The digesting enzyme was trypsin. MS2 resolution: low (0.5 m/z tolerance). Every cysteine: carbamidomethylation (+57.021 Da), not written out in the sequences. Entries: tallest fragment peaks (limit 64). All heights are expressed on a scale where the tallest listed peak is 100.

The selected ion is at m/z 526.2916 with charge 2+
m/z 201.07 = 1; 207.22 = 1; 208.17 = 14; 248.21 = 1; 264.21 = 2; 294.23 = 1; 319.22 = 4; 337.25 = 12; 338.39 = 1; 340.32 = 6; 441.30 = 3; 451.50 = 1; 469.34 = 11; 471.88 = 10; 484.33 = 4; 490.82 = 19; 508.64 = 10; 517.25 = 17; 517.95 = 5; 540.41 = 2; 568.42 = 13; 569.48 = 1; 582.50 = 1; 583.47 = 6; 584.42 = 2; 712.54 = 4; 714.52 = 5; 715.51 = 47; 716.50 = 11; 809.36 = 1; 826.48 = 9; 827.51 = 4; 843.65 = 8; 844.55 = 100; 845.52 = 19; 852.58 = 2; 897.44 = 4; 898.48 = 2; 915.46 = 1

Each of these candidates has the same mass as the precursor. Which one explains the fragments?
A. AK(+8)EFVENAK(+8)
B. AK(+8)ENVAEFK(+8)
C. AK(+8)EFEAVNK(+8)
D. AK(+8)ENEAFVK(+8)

Answer: A

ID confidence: 99%
Interpreted peaks: 208.17 (b2+) | 319.22 (b3-H2O+) | 337.25 (b3+) | 340.32 (y3+) | 469.34 (y4+) | 484.33 (b4+) | 490.82 (y8++) | 517.25 (precursor-H2O++) | 568.42 (y5+) | 569.48 (y5+ isotope) | 583.47 (b5+) | 584.42 (b5+ isotope) | 712.54 (b6+) | 715.51 (y6+) | 716.50 (y6+ isotope) | 826.48 (b7+) | 844.55 (y7+) | 845.52 (y7+ isotope) | 897.44 (b8+) | 898.48 (b8+ isotope)